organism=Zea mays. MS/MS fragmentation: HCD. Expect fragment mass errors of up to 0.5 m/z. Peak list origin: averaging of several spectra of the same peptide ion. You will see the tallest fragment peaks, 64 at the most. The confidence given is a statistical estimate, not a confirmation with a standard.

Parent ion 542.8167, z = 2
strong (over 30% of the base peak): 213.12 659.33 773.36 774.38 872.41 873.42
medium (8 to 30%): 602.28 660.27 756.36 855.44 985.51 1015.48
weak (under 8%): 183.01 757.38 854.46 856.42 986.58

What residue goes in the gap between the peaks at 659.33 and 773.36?
They sit 114.03 apart, and that matches asparagine (N) (residue mass 114.04).

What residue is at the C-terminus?
Arginine, R.

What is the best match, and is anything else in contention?
VLVNGWAIGR
P(correct): 99%

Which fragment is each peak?
213.12 b2, 602.28 y5, 659.33 y6, 660.27 y6 isotope, 756.36 y7-NH3, 757.38 y7-NH3 isotope, 773.36 y7, 774.38 y7 isotope, 854.46 y8-H2O, 855.44 y8-NH3, 856.42 y8-NH3 isotope, 872.41 y8, 873.42 y8 isotope, 985.51 y9, 986.58 y9 isotope